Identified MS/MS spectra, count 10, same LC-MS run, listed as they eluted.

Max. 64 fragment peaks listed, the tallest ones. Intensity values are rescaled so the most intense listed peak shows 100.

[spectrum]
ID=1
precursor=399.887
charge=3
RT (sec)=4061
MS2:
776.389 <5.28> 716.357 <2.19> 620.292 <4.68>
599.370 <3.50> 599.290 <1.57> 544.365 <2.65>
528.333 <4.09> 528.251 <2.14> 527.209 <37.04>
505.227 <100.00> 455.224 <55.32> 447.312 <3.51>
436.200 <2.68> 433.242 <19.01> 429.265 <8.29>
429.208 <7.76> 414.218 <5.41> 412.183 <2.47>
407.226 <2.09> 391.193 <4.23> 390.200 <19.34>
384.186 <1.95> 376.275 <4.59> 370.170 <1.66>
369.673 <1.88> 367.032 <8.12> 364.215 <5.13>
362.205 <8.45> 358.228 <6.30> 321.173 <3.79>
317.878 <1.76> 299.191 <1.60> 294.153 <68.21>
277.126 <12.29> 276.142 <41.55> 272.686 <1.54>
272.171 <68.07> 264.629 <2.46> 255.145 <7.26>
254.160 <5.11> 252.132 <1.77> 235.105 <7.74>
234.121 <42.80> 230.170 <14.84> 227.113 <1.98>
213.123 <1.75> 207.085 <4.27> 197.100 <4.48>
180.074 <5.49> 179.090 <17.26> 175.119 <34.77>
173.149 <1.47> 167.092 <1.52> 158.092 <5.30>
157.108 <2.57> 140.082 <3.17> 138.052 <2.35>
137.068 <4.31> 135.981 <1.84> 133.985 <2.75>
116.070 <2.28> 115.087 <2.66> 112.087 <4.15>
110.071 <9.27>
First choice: (tmt)-QAVAAHSER
Confidence in the match: good, 90%
Intensity explained: 14%
Peak annotations:
m/z 175.119: y1
m/z 230.170: whole tag
m/z 110.071: imm. H
m/z 429.265: b2
m/z 358.228: b1
m/z 158.092: y1-NH3
m/z 391.193: y3
m/z 112.087: imm. R-NH3
m/z 528.333: b3
m/z 599.370: b4
m/z 157.108: y1-H2O
m/z 264.629: y4++
m/z 528.251: y4
m/z 599.290: y5

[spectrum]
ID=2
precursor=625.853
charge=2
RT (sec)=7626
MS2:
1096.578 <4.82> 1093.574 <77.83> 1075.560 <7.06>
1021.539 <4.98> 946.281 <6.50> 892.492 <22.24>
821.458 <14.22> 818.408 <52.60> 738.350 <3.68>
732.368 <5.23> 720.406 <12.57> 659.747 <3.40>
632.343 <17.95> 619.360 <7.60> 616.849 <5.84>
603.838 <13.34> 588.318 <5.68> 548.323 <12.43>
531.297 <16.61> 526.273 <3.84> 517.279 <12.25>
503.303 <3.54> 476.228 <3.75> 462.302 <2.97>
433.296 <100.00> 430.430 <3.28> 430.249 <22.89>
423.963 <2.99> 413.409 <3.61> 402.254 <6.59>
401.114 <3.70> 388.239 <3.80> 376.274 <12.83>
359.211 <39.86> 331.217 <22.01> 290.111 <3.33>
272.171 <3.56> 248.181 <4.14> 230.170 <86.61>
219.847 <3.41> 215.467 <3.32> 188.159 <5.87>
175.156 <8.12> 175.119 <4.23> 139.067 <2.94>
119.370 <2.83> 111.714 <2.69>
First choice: (tmt)-EATTADGK(tmt)
Confidence in the match: firm, 99%
Intensity explained: 68%
Peak annotations:
m/z 433.296: y2
m/z 230.170: whole tag
m/z 818.408: b6
m/z 359.211: b1
m/z 430.249: b2
m/z 892.492: y7
m/z 331.217: a1
m/z 632.343: b4
m/z 531.297: b3
m/z 821.458: y6
m/z 376.274: y1
m/z 720.406: y5
m/z 548.323: y3
m/z 619.360: y4
m/z 402.254: a2
m/z 616.849: precursor-H2O++
m/z 503.303: a3

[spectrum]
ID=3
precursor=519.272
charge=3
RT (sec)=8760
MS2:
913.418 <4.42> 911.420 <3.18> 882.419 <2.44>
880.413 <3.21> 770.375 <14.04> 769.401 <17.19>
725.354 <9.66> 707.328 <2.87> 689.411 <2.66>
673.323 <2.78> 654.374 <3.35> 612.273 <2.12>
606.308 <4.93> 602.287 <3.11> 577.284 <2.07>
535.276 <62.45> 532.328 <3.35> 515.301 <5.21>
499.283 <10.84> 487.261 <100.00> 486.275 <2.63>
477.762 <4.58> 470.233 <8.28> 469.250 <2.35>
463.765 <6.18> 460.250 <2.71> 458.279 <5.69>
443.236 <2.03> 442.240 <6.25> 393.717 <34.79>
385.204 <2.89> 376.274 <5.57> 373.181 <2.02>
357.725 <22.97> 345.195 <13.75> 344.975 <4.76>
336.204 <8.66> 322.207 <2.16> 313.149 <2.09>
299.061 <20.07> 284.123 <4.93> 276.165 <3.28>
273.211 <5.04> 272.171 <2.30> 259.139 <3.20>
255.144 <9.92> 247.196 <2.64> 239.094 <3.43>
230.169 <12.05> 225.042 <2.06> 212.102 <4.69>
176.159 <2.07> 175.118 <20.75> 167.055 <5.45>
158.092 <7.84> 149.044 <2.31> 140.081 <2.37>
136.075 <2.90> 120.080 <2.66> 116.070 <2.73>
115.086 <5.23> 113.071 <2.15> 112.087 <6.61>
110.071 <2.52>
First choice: (tmt)-DLGRDPADPNTR
Confidence in the match: firm, 99%
Intensity explained: 68%
Peak annotations:
m/z 487.261: y4
m/z 535.276: b8++
m/z 393.717: b5++
m/z 175.118: y1
m/z 769.401: b5-NH3
m/z 770.375: y7
m/z 345.195: b1
m/z 230.169: whole tag
m/z 336.204: b4++
m/z 470.233: y4-NH3
m/z 158.092: y1-NH3
m/z 112.087: imm. R-NH3
m/z 442.240: b6++
m/z 458.279: b2
m/z 515.301: b3
m/z 606.308: y11++
m/z 284.123: internal DPA
m/z 212.102: internal PN
m/z 477.762: b7++
m/z 654.374: b4-NH3
m/z 276.165: y2
m/z 259.139: y2-NH3
m/z 602.287: y5
m/z 385.204: b5-NH3++
m/z 673.323: y6
m/z 469.250: y4-H2O
m/z 313.149: internal PNT
m/z 373.181: y3-NH3

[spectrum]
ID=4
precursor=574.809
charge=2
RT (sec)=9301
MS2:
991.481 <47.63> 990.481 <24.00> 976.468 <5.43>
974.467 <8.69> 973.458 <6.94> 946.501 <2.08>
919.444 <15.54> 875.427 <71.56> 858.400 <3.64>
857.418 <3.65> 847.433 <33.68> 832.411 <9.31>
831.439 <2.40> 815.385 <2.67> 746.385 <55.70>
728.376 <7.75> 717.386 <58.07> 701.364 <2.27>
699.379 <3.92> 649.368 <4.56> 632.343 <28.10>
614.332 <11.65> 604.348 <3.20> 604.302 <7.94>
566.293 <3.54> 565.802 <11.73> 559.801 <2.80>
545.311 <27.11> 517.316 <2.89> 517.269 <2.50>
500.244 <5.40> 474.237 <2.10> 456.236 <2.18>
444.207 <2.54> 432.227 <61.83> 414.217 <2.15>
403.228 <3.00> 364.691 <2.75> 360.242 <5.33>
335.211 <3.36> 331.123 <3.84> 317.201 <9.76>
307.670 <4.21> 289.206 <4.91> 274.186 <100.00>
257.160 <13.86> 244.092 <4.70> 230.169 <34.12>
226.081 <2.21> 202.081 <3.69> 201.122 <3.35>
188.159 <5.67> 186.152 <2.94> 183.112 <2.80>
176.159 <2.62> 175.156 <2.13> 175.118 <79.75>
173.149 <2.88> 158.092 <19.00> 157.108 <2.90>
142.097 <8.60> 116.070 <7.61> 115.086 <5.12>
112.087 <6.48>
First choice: (tmt)-SDLSNEVR
Confidence in the match: firm, 99%
Intensity explained: 80%
Peak annotations:
m/z 274.186: y2
m/z 175.118: y1
m/z 875.427: b6
m/z 432.227: b2
m/z 717.386: y6
m/z 746.385: b5
m/z 230.169: whole tag
m/z 847.433: a6
m/z 632.343: b4
m/z 545.311: b3
m/z 158.092: y1-NH3
m/z 257.160: y2-NH3
m/z 565.802: precursor-H2O++
m/z 614.332: b4-H2O
m/z 317.201: b1
m/z 832.411: y7
m/z 604.302: y5
m/z 728.376: b5-H2O
m/z 112.087: imm. R-NH3
m/z 500.244: y4-NH3
m/z 289.206: a1
m/z 244.092: internal NE
m/z 699.379: y6-H2O
m/z 331.123: internal SNE
m/z 202.081: internal SN
m/z 857.418: b6-H2O
m/z 858.400: b6-NH3
m/z 566.293: precursor-NH3++
m/z 201.122: internal LS
m/z 604.348: a4
m/z 403.228: y3
m/z 157.108: y1-H2O
m/z 517.316: a3
m/z 183.112: internal LS-H2O
m/z 815.385: y7-NH3
m/z 444.207: internal LSNE
m/z 517.269: y4
m/z 226.081: internal NE-H2O
m/z 414.217: b2-H2O

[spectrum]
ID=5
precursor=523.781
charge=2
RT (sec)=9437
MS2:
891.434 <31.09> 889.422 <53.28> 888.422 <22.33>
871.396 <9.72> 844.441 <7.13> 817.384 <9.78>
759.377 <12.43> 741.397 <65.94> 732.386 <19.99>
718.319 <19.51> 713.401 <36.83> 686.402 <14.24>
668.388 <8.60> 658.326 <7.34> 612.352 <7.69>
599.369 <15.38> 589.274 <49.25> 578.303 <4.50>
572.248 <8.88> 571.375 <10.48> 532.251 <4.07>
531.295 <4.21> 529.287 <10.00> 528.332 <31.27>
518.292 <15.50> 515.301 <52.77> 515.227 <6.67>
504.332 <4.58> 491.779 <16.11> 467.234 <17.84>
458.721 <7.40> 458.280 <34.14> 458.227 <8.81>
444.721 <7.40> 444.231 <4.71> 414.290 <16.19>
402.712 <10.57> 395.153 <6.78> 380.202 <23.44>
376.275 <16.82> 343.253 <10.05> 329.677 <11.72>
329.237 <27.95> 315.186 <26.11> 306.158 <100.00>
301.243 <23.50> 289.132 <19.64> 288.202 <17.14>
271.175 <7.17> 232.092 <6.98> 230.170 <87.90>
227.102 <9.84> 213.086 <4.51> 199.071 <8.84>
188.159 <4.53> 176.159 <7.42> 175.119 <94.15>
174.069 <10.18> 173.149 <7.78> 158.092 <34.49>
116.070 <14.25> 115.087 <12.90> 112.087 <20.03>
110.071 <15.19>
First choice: (tmt)-VEGPEMR
Confidence in the match: firm, 99%
Intensity explained: 54%
Peak annotations:
m/z 306.158: y2
m/z 175.119: y1
m/z 230.170: whole tag
m/z 741.397: b5
m/z 515.301: b3
m/z 589.274: y5
m/z 713.401: a5
m/z 158.092: y1-NH3
m/z 458.280: b2
m/z 329.237: b1
m/z 301.243: a1
m/z 112.087: imm. R-NH3
m/z 289.132: y2-NH3
m/z 718.319: y6
m/z 227.102: internal PE
m/z 572.248: y5-NH3
m/z 612.352: b4
m/z 515.227: y4-NH3
m/z 532.251: y4

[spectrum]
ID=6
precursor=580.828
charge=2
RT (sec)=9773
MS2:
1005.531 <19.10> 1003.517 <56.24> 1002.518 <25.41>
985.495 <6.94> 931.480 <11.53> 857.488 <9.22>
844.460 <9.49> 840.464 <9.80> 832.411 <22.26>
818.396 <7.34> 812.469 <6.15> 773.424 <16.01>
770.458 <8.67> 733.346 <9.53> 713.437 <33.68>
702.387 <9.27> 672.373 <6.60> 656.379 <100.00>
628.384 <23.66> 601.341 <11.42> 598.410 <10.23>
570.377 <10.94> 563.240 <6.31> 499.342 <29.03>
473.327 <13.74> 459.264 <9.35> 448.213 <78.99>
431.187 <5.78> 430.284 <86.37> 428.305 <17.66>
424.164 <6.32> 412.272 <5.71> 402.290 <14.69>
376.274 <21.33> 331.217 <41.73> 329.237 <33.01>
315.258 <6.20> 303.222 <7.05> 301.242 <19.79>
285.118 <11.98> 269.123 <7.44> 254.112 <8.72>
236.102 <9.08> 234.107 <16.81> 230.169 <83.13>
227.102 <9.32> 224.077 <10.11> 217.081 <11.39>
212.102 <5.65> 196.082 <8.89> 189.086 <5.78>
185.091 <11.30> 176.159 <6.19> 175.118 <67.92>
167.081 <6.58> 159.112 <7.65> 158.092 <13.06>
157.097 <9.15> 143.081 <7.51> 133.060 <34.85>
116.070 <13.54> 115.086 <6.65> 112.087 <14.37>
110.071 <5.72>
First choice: (tmt)-VVAVDGSER
Confidence in the match: firm, 99%
Intensity explained: 38%
Peak annotations:
m/z 230.169: whole tag
m/z 448.213: y4
m/z 175.118: y1
m/z 713.437: b5
m/z 329.237: b1
m/z 499.342: b3
m/z 832.411: y8
m/z 301.242: a1
m/z 428.305: b2
m/z 112.087: imm. R-NH3
m/z 158.092: y1-NH3
m/z 598.410: b4
m/z 733.346: y7
m/z 857.488: b7
m/z 770.458: b6
m/z 563.240: y5
m/z 431.187: y4-NH3
Likely interfering peptide: (tmt)-LETEAAAAR (2+, m/z 580.83): y5 459.264, b4 702.387, b5 773.424, y8 818.396, b6 844.460

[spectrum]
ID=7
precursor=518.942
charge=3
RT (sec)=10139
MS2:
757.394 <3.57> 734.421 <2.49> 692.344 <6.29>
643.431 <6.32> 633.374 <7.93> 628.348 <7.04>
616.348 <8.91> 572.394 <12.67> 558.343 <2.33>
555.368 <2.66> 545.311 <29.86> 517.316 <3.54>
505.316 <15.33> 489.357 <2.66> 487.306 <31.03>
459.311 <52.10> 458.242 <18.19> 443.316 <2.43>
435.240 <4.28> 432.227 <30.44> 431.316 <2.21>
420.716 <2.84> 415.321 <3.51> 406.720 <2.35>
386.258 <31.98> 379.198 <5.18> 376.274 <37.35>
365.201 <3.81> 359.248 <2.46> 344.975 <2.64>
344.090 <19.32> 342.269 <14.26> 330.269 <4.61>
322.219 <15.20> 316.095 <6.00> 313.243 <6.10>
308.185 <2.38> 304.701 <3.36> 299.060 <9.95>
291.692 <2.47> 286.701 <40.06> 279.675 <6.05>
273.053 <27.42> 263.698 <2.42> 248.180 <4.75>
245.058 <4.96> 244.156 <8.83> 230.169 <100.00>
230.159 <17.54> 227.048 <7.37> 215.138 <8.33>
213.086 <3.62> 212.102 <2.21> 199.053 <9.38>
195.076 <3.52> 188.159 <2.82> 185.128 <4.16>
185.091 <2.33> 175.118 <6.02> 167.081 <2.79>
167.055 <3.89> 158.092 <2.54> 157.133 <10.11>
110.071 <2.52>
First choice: (tmt)-SDLM(ox)ETQEK(tmt)
Confidence in the match: firm, 99%
Intensity explained: 42%
Peak annotations:
m/z 230.169: whole tag
m/z 376.274: y1
m/z 487.306: y2-H2O
m/z 432.227: b2
m/z 545.311: b3
m/z 505.316: y2
m/z 616.348: y3-NH3
m/z 244.156: y2-H2O++
m/z 633.374: y3
m/z 628.348: b4-CH4SO
m/z 692.344: b4
m/z 757.394: b5-CH4SO
m/z 517.316: a3
m/z 734.421: y4
m/z 359.248: y1-NH3
m/z 308.185: y3-H2O++

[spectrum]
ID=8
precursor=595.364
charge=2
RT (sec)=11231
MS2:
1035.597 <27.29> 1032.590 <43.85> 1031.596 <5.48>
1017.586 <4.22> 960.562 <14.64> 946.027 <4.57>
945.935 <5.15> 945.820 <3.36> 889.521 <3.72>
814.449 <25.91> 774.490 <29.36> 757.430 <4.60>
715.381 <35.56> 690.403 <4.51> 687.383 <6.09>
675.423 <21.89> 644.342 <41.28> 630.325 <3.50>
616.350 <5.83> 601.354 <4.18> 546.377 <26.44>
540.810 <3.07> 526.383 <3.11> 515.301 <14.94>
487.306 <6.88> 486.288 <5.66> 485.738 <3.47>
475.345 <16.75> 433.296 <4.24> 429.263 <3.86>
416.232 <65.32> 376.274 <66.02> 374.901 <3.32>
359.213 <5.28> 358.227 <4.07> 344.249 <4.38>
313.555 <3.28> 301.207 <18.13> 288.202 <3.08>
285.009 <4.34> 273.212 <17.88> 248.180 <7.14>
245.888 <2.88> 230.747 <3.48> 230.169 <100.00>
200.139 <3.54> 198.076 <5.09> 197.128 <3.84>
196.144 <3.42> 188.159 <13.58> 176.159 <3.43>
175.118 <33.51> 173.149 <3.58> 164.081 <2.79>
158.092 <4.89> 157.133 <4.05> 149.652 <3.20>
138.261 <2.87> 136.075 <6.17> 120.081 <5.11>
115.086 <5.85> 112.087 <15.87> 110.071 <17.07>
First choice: (tmt)-ADVEAVK(tmt)
Confidence in the match: firm, 99%
Intensity explained: 60%
Peak annotations:
m/z 230.169: whole tag
m/z 376.274: y1
m/z 416.232: b2
m/z 644.342: b4
m/z 715.381: b5
m/z 774.490: y5
m/z 546.377: y3
m/z 814.449: b6
m/z 675.423: y4
m/z 301.207: b1
m/z 273.212: a1
m/z 475.345: y2
m/z 515.301: b3
m/z 487.306: a3
m/z 687.383: a5
m/z 616.350: a4
m/z 889.521: y6

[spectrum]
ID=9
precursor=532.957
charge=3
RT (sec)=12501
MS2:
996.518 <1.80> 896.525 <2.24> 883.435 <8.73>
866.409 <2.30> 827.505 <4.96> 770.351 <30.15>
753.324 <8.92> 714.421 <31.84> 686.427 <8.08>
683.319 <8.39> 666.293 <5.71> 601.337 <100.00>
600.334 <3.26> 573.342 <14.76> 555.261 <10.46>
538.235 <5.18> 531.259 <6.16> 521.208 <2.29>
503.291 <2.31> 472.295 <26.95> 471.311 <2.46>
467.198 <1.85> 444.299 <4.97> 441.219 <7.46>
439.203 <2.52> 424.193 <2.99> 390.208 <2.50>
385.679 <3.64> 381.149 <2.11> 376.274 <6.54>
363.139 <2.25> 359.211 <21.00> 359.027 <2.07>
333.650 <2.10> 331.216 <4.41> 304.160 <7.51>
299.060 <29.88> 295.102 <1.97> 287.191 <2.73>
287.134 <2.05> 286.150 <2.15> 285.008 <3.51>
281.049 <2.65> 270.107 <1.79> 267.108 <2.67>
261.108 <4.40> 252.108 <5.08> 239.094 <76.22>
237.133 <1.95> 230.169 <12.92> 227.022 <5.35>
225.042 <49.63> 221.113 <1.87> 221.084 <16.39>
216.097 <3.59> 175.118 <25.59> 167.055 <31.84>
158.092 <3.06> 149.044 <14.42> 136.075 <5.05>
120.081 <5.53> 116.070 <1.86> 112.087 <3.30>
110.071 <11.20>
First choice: (tmt)-EIEILSQNHER
Confidence in the match: firm, 99%
Intensity explained: 59%
Peak annotations:
m/z 601.337: b3
m/z 714.421: b4
m/z 770.351: y6
m/z 472.295: b2
m/z 175.118: y1
m/z 359.211: b1
m/z 573.342: a3
m/z 230.169: whole tag
m/z 110.071: imm. H
m/z 555.261: y4
m/z 753.324: y6-NH3
m/z 883.435: y7
m/z 683.319: y5
m/z 686.427: a4
m/z 304.160: y2
m/z 441.219: y3
m/z 666.293: y5-NH3
m/z 538.235: y4-NH3
m/z 252.108: internal NH
m/z 444.299: a2
m/z 827.505: b5
m/z 331.216: a1
m/z 385.679: y6++
m/z 216.097: internal SQ
m/z 112.087: imm. R-NH3
m/z 158.092: y1-NH3
m/z 424.193: y3-NH3
m/z 267.108: internal HE
m/z 866.409: y7-NH3
m/z 363.139: internal NHE-H2O
m/z 896.525: b6-H2O
m/z 286.150: y2-H2O
m/z 381.149: internal NHE
m/z 333.650: y5-NH3++
m/z 287.134: y2-NH3
m/z 221.113: y3++
m/z 467.198: internal SQNH
m/z 996.518: y8

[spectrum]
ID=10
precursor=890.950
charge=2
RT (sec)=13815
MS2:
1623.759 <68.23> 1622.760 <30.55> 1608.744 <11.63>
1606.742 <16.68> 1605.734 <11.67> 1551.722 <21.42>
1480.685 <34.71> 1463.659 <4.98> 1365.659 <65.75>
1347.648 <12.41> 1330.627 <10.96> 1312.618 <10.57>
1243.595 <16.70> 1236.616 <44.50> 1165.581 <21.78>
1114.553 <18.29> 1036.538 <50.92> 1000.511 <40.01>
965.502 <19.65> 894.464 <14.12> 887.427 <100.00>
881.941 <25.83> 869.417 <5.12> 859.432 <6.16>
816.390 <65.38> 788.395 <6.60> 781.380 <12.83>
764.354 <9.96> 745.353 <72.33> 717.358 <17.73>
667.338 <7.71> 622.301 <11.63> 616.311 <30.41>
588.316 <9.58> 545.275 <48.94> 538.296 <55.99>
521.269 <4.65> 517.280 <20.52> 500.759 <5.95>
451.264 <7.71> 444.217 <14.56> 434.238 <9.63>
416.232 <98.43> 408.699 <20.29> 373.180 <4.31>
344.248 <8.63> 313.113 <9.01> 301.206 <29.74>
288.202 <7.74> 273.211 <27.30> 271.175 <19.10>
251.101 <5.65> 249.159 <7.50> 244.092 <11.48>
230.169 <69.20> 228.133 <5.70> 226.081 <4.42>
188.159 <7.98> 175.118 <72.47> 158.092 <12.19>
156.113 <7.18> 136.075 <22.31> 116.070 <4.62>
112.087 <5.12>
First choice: (tmt)-ADEAEAALNESYLR
Confidence in the match: firm, 99%
Intensity explained: 83%
Peak annotations:
m/z 887.427: b7
m/z 416.232: b2
m/z 175.118: y1
m/z 745.353: b5
m/z 230.169: whole tag
m/z 1365.659: y12
m/z 816.390: b6
m/z 538.296: y4
m/z 1036.538: y9
m/z 545.275: b3
m/z 1236.616: y11
m/z 1000.511: b8
m/z 1480.685: y13
m/z 616.311: b4
m/z 301.206: b1
m/z 273.211: a1
m/z 881.941: precursor-H2O++
m/z 136.075: imm. Y
m/z 1165.581: y10
m/z 517.280: a3
m/z 965.502: y8
m/z 271.175: y2-NH3
m/z 1114.553: b9
m/z 717.358: a5
m/z 1243.595: b10
m/z 894.464: y7
m/z 781.380: y6
m/z 1347.648: y12-H2O
m/z 158.092: y1-NH3
m/z 244.092: internal NE
m/z 1330.627: b11
m/z 1312.618: b11-H2O
m/z 764.354: y6-NH3
m/z 434.238: y3-NH3
m/z 588.316: a4
m/z 288.202: y2
m/z 451.264: y3
m/z 667.338: y5
m/z 788.395: a6
m/z 859.432: a7
m/z 228.133: internal LN
m/z 251.101: internal SY
m/z 112.087: imm. R-NH3
m/z 869.417: b7-H2O
m/z 1463.659: y13-NH3
m/z 521.269: y4-NH3
m/z 226.081: internal NE-H2O

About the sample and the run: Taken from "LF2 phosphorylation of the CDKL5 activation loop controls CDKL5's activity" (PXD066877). Organism: Chlamydomonas reinhardtii. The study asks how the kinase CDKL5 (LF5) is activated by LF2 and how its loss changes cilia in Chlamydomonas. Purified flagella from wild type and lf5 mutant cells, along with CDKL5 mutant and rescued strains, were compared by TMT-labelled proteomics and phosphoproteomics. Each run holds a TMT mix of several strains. Experimental condition: method: TMT 6-plex, Q Exactive Plus. Digest: trypsin. Fragmentation technique: HCD.